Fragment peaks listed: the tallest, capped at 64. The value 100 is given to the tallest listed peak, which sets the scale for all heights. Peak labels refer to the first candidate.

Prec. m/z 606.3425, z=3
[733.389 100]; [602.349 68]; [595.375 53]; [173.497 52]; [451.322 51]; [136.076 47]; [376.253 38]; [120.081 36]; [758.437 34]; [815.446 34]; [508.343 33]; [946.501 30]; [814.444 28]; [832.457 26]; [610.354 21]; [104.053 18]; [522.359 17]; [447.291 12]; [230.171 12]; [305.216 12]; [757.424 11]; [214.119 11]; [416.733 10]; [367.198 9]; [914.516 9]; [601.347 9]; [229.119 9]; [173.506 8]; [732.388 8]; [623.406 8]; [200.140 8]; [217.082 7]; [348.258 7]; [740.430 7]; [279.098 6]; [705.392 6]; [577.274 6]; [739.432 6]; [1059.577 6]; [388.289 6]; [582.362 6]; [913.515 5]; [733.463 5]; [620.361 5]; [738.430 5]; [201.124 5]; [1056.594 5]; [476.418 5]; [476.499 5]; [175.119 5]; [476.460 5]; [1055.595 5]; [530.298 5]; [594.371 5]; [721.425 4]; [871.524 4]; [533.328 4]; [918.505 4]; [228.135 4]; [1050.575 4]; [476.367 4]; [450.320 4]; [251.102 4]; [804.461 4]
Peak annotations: imm. M (104.05) | imm. Y (136.08) | int. NL-CO (200.14) | int. VN (214.12) | int. NL (228.14) | int. YS (251.10) | intact tag (305.22) | a1 (348.26) | b1 (376.25) | y1 (451.32) | y2 (508.34) | y3 (595.38) | b3 (602.35) | a4 (705.39) | b4 (733.39) | y4-H2O (740.43) | y4 (758.44) | a5 (804.46) | b5-H2O (814.44) | b5 (832.46) | y5 (871.52) | a6 (918.51) | b6 (946.50) | b7 (1059.58)
Top hit: [TMTpro]-APEMVNLYSGK[TMTpro]
Estimated confidence: secure
Modifications: a TMTpro tag on the N-terminus and a TMTpro tag on K11
Formula: C69[13C]14H135N15[15N]4O23S
Monoisotopic mass: 1816.0050 Da
Cleavages seen: 9 of 10
Source protein: AP2-associated protein kinase 1 (Aak1, Q3UHJ0)
Measured neutral mass: 1816.006 Da
Order taken from the database: P2-E3
Probable second peptide in the scan: [TMTpro]-AAYFGVYDTAK[TMTpro] [z=3] - b2 (447.29) | y2 (522.36) | b3 (610.35) | y3 (623.41) | y4 (738.43) | b4 (757.42) | b6 (913.52)

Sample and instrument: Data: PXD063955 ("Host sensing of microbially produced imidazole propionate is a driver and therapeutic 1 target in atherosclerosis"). The sample was obtained from Mus musculus. Proteins were subjected to digestion with trypsin. Instrument: Orbitrap Fusion, HCD.